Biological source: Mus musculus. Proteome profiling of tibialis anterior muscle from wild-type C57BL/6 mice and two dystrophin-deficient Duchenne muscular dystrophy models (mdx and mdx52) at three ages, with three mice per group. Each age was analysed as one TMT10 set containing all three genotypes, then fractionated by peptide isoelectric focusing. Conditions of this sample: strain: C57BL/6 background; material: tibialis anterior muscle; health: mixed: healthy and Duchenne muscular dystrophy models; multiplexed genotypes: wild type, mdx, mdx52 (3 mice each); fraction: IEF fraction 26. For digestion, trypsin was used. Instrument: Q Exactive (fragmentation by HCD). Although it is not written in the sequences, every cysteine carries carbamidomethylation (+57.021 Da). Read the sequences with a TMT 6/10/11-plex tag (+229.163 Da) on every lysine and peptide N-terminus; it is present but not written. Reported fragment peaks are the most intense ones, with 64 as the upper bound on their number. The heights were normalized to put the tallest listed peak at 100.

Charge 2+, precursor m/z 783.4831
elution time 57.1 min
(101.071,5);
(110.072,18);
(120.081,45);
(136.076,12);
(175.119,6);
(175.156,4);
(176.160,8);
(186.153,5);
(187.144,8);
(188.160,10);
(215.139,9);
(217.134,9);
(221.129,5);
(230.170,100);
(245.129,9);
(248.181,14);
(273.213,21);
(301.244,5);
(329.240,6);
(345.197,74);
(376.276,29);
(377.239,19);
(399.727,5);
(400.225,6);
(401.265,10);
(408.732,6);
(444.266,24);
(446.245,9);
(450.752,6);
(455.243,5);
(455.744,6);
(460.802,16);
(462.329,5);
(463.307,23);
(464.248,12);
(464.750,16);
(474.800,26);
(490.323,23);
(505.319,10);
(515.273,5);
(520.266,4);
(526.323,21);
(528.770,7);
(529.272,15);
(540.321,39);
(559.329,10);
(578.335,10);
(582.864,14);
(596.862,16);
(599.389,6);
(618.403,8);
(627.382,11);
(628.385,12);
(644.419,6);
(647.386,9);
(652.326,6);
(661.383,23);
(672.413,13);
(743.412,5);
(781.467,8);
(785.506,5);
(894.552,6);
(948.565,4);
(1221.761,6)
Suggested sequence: N(+0.98)TLIIYLEK (confidence 99%)
Formula: C68[13C]8H126N12[15N]2O20
Calculated monoisotopic mass: 1564.9482 Da
Cleavages seen: 8 of 8
Source protein: Complement C3 (C3, P01027)
Taxon: Mus musculus
Observed mass: 1564.952 Da
Order not fixed by the main ion series: none
Peak identities:
immonium Y 136.076
cleaved tag 230.170
b1 345.197
y1 376.276
b2 446.245
y2 505.319
b3 559.329
y3 618.403
a4 644.419
b4 672.413
y4 781.467
y5 894.552
b6 948.565
y8 1221.761